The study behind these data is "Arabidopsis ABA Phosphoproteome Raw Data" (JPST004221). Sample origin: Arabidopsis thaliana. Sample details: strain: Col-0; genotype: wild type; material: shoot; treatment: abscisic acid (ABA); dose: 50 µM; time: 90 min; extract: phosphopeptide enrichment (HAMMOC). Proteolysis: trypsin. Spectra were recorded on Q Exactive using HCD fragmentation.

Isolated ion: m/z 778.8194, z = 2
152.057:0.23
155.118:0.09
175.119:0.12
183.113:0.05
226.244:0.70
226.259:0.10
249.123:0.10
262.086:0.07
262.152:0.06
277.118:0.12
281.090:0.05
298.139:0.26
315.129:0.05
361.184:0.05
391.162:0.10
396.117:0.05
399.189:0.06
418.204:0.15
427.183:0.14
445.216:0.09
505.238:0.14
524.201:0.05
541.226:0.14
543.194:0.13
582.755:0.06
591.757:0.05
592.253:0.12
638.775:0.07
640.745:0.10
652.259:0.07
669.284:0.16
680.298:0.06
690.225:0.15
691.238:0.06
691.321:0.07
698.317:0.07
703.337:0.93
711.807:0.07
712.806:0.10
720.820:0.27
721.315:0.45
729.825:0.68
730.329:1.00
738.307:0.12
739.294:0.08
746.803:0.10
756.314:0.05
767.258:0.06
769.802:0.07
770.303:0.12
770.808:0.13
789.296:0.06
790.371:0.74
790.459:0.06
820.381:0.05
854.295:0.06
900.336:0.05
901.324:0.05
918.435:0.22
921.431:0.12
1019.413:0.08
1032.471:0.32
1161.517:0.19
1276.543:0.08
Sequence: LS(ph)DHFGVELS(ph)HR
Certainty: confident
PTMs: phosphorylation on S2 and phosphorylation on S10; Elemental formula: C61H95N19O25P2; Error: +1.3 ppm; Intensity explained: 33%; Residues the ladder does not order: L1-S2, H4-G6, L9-H11
Fragment annotation:
- y1+, 175.119
- y4+, 592.253
- y5+, 721.315
- y6+, 820.381
- y9+, 1161.517
- y10+, 1276.543
- y10++, 638.775
- b2+, 281.090
- b3+, 396.117
- b2-H3PO4+, 183.113
- b3-H3PO4+, 298.139
- parent-H3PO4++, 729.825
- parent-H2O++, 769.802
- parent-NH3++, 770.303
- parent-H3PO4++ M+1, 730.329
- parent-NH3++ M+1, 770.808